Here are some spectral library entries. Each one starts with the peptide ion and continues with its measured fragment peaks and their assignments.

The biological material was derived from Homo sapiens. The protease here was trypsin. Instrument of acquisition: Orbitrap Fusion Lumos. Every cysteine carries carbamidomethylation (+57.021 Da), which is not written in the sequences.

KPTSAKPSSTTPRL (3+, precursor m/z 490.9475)
128.071 33
129.102 232
136.076 58
157.097 80
171.113 123
175.119 112
181.097 35
185.092 124
193.097 58
199.108 229 b4-NH3^2+
202.118 98
209.128 42 b2-NH3
226.155 148 b2
268.129 48 internal PTS-H2O
286.139 53 internal PTS
288.203 250 y2
327.203 55 b3
327.682 142
364.706 57
373.711 78
381.213 33 y7^2+
399.223 43
424.663 45
446.677 74
446.706 62
468.690 60
474.267 388
476.728 56
479.269 55
484.945 72 precursor-H2O^3+
485.275 135 b5
511.288 48
524.292 41
545.304 999
563.814 104 y11-H2O^2+
572.819 591 y11^2+
579.314 32
594.325 96
595.311 42
597.324 36
600.339 40
612.335 205
623.343 148 y12^2+
625.322 64
628.334 38
654.357 139
662.866 36 y13-H2O^2+
663.368 37 y13-H2O^2+ 13C
667.282 39
671.870 167 y13^2+
697.424 32
701.390 32
707.410 54
708.396 64
725.419 282
728.405 75
729.398 51
742.445 32
746.415 270
780.363 32
859.499 69
960.548 55
1047.578 63
1144.631 170 y11
Probability correct: 99%

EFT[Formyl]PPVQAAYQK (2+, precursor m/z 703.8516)
120.081 38 F immonium
129.102 42 y1-H2O
130.086 24 y1-NH3
136.076 52 Y immonium
147.113 66 y1
181.097 124
209.092 112
231.113 145
240.134 15
249.123 335 a2
257.161 23 y2-H2O
258.145 42 y2-NH3
259.108 201 b2-H2O
266.186 57
275.171 40 y2
277.118 118 b2
292.129 21 internal YQ
294.181 34 internal PPV
306.145 19 internal AAY
325.187 16 internal PVQ
342.145 35
360.155 28
377.218 14
388.150 50 b3-H2O
405.213 14
406.161 41 b3
422.240 51 internal PPVQ
434.203 13 internal QAAY
438.235 69 y3
439.198 25
452.748 73 y8^2+
457.209 13
467.262 18 internal PVQAA
485.203 32 b4-H2O
492.761 50 y9-NH3^2+
493.273 35
501.275 999 y9^2+
509.272 66 y4
533.271 19
564.315 67 internal PPVQAA
580.309 112 y5
604.309 33
630.326 25 y11-H2O^2+
653.330 24
675.347 34
681.324 15 b6-H2O
690.358 19
691.341 51 y6-NH3
708.368 129 y6
727.378 70
744.404 15
758.383 16
807.436 67 y7
855.436 60
873.447 27
880.420 14 b8-H2O
881.425 18
887.464 24 y8-NH3
904.489 480 y8
983.534 14
984.522 21 y9-NH3
1001.542 602 y9
1112.574 205 y10-H2O
1130.585 18 y10
Probability correct: 90%